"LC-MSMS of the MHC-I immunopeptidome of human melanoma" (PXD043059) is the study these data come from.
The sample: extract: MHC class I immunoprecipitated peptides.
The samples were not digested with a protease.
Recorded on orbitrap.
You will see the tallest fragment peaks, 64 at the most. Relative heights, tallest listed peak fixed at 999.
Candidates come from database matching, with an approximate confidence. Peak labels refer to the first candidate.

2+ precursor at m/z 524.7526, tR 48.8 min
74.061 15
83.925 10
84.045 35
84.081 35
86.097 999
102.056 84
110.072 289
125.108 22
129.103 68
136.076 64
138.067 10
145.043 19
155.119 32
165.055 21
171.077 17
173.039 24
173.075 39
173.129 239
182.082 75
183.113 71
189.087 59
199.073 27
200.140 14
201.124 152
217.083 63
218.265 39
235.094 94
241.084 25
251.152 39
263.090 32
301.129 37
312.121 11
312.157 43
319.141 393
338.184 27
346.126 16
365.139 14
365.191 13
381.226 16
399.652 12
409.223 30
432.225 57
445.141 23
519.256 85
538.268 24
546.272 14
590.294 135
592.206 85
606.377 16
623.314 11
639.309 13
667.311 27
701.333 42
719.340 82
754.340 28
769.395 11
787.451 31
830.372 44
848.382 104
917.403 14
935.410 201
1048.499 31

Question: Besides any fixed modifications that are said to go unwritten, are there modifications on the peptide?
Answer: The answer is no.

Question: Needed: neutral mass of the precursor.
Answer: Neutral mass: 1047.491 Da; formula: (m/z − 1.00728) × 2.

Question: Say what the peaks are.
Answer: y(1)+ (182.082); y(2)+ (319.141); y(3)+ (432.225); y(4)+ (519.256); y(5)+ (590.294); y(6)+ (719.340); y(7)+ (848.382); y(8)+ (935.410); b(2)+ (201.124); y(2)-H2O+ (301.129); y(6)-H2O+ (701.333); y(7)-H2O+ (830.372); y(8)-H2O+ (917.403); b(2)-H2O+ (183.113); b(3)-H2O+ (312.157); a(2)+ (173.129); precursor+ (1048.499); int. SE-CO (189.087); int. SE-H2O (199.073); int. SE (217.083); int. LH (251.152); int. SLH (338.184); int. SEE (346.126); int. ASLH (409.223); immonium E-H2O (84.045); immonium L/I (86.097); immonium E (102.056); immonium H (110.072); immonium Y (136.076)

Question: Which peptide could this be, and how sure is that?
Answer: LSEEASLHY (almost certain, 99%)

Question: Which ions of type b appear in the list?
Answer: b2.

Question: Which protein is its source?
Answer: Rho guanine nucleotide exchange factor 28 (ARHGEF28, Q8N1W1), residues 234 to 242.

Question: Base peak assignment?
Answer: The annotation at m/z 86.097 is immonium L/I, which stands for the immonium ion of leucine or isoleucine.